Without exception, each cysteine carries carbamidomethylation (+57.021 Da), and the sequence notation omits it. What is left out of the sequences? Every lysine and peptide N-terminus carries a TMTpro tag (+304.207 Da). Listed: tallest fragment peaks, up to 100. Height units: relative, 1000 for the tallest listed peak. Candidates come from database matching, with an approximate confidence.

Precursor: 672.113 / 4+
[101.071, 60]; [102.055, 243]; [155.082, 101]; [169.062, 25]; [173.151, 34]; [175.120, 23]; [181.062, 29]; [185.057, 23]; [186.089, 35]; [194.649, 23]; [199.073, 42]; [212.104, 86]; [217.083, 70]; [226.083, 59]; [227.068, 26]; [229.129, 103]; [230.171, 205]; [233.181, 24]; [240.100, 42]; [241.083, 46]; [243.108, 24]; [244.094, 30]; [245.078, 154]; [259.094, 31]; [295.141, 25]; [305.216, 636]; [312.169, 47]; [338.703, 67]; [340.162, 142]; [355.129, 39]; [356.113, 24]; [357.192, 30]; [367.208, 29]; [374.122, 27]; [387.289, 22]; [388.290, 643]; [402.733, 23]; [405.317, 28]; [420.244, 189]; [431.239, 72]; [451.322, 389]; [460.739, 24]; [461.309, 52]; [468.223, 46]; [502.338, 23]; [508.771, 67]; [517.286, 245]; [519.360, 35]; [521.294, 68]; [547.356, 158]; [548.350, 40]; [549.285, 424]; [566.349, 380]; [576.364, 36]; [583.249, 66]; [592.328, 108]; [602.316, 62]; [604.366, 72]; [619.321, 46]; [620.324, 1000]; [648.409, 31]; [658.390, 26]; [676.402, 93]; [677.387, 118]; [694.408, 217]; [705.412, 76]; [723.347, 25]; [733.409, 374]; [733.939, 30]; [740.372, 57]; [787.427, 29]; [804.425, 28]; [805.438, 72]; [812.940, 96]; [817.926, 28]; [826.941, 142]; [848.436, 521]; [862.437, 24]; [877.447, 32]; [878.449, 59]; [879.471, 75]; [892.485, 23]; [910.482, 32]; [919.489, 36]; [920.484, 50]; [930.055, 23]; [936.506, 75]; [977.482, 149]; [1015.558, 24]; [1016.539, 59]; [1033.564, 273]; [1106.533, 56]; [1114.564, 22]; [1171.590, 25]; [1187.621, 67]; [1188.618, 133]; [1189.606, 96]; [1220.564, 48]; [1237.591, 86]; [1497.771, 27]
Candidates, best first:
1. DEALDEENKPGGQQDK (confidence 99%)
Chemical formula: C95[13C]21H188N24[15N]6O41; Calculated monoisotopic mass: 2684.4075 Da; Taxon: Mus musculus; Measured neutral mass: 2684.423 Da; Order taken from the database: E7-N8, G11-Q13
Fragment annotation: 451.322 y1 +K, 566.349 y2 +D, 694.408 y3 +Q, 936.506 y6 +GGQ, 1033.564 y7 +P, 517.286 y7++, 420.244 b1 +D, 549.285 b2 +E, 620.324 b3 +A, 733.409 b4 +L, 848.436 b5 +D, 977.482 b6 +E, 1220.564 b8 +EN, 826.941 b9++ +K, 676.402 y3-H2O, 677.387 y3-NH3, 338.703 y3-H2O++, 805.438 y4-NH3, 402.733 y4-H2O++, 431.239 y5-H2O++, 1015.558 y7-H2O, 1016.539 y7-NH3, 508.771 y7-NH3++, 602.316 b3-H2O, 817.926 b9-H2O++, 521.294 a2, 592.328 a3, 705.412 a4, 155.082 int(PG), 186.089 int(GQ), 212.104 int(PGG), 217.083 int(DE-CO), 226.083 int(EN-H2O), 227.068 int(DE-H2O), 241.083 int(EE-H2O), 243.108 int(GGQ), 244.094 int(EN), 245.078 int(DE), 259.094 int(EE), 340.162 int(PGGQ), 356.113 int(DEE-H2O), 374.122 int(DEE), 468.223 int(PGGQQ), 519.360 int(NK-CO), 547.356 int(NK), 583.249 int(PGGQQD), 101.071 imm Q, 102.055 imm E, 305.216 whole tag

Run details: Sample from Mus musculus. Recorded for this sample: material: medial prefrontal cortex. Digestion was done with trypsin. Recorded on Orbitrap Fusion Lumos.